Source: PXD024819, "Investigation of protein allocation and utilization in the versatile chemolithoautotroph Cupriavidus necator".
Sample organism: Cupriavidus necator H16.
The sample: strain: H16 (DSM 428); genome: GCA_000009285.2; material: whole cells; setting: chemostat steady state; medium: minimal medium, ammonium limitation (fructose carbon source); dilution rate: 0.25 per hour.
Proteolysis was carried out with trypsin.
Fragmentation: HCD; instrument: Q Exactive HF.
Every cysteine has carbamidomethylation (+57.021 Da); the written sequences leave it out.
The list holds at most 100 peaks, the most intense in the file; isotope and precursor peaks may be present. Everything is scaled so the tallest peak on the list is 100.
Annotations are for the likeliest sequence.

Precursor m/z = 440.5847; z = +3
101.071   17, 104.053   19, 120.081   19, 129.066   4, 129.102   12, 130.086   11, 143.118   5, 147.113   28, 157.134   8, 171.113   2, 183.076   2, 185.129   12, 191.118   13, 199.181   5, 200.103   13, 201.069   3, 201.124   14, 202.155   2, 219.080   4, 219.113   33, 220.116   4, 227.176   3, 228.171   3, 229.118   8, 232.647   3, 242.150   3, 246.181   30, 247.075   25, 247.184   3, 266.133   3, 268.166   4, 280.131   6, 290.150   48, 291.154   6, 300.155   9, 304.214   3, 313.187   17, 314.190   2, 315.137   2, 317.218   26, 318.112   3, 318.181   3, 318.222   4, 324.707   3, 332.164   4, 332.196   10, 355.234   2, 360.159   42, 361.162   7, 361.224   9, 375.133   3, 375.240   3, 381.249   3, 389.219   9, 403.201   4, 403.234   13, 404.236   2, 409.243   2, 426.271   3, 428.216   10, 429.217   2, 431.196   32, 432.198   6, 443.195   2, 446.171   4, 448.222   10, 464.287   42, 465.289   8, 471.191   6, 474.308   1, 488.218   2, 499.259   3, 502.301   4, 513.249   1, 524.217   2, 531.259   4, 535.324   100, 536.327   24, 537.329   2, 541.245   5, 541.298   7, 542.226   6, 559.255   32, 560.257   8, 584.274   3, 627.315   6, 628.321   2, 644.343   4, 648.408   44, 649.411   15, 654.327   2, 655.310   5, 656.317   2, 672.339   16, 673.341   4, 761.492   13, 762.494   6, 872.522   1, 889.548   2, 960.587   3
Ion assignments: imm Q 101.07 | imm M 104.05 | imm F 120.08 | y(1)-18 129.10 | y(1)-17 130.09 | internal-AV-28 143.12 | y(1) 147.11 | internal-IA-28 157.13 | internal-AV 171.11 | internal-IA 185.13 | internal-AF-28 191.12 | internal-LL-28 199.18 | internal-AQ 200.10 | internal-DI-28 201.12 | a(2) 219.08 | internal-AF 219.11 | internal-AF 13C 220.12 | internal-LL 227.18 | y(2)-18 228.17 | internal-DI 229.12 | y(4)(2+) 232.65 | internal-QL 242.15 | y(2) 246.18 | b(2) 247.08 | y(2) 13C 247.18 | y(5)(2+) 268.17 | internal-AFA 290.15 | internal-AFA 13C 291.15 | internal-DIA 300.16 | internal-IAQ 313.19 | internal-IAQ 13C 314.19 | y(3) 317.22 | internal-FAV 318.18 | y(3) 13C 318.22 | y(6)(2+) 324.71 | a(3) 332.16 | internal-LAF 332.20 | internal-QLL 355.23 | b(3) 360.16 | b(3) 13C 361.16 | y(7)(2+) 381.25 | internal-AFAV 389.22 | a(4) 403.20 | internal-LAFA 403.23 | internal-LAFA 13C 404.24 | internal-IAQL 426.27 | internal-DIAQ 428.22 | internal-DIAQ 13C 429.22 | b(4) 431.20 | b(4) 13C 432.20 | y(4) 464.29 | y(4) 13C 465.29 | a(5) 531.26 | y(5) 535.32 | y(5) 13C 536.33 | y(5) 13C2 537.33 | b(5)-18 541.25 | b(5)-17 542.23 | b(5) 559.26 | b(5) 13C 560.26 | a(6) 644.34 | y(6) 648.41 | y(6) 13C 649.41 | b(6)-18 654.33 | b(6)-17 655.31 | b(6)-17 13C 656.32 | b(6) 672.34 | b(6) 13C 673.34 | y(7) 761.49 | y(7) 13C 762.49 | y(8)-17 872.52 | y(8) 889.55 | y(9) 960.59
Possible peptides:
- MDIAQLLAFAVK (99%)
Modified residues: none | Calculated mass: 1318.7319 Da | Matched intensity: 90% | Cleavages seen: 10 of 11 | Taxon: Cupriavidus necator | Observed mass: 1318.732 Da